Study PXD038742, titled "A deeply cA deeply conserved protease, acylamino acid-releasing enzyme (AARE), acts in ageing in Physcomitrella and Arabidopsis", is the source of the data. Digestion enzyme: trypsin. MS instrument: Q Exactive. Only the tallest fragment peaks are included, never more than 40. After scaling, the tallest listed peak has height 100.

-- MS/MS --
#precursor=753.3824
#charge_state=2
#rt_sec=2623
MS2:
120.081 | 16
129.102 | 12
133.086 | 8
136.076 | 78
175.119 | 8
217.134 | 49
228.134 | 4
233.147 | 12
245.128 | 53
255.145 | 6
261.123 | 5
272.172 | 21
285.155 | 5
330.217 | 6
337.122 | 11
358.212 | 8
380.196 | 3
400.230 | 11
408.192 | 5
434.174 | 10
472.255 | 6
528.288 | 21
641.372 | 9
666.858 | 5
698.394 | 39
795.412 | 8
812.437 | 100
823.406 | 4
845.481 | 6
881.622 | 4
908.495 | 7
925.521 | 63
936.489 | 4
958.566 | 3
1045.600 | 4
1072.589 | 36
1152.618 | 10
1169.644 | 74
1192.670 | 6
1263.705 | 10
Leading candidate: [+42.0106]-MYPFINGIQQPR - very strong
Modifications: acetylation on the N-terminus
Monoisotopic mass: 1504.7497 Da
Matched intensity: 89%
Protein match: RRM domain-containing protein (LOC112282554, A0A2K1KI41)
Measured neutral mass: 1504.750 Da
Annotated peaks: imm(F) at 120.081, imm(Y) at 136.076, y1 at 175.119, int(PF-CO) at 217.134, int(IN) at 228.134, int(PF) at 245.128, y2-NH3 at 255.145, int(YP) at 261.123, y2 at 272.172, int(ING) at 285.155, b2 at 337.122, int(PFI) at 358.212, y3 at 400.230, int(YPF) at 408.192, b3 at 434.174, int(PFIN) at 472.255, y4 at 528.288, y5 at 641.372, y11++ at 666.858, y6 at 698.394, y7-NH3 at 795.412, y7 at 812.437, y8-NH3 at 908.495, y8 at 925.521, y9 at 1072.589, y10-NH3 at 1152.618, y10 at 1169.644
Further peaks fit a co-eluting peptide: IKAFSLAQSILTGR [z=2] - y8 at 845.481, y9 at 958.566, y10 at 1045.600, y11 at 1192.670, y12 at 1263.705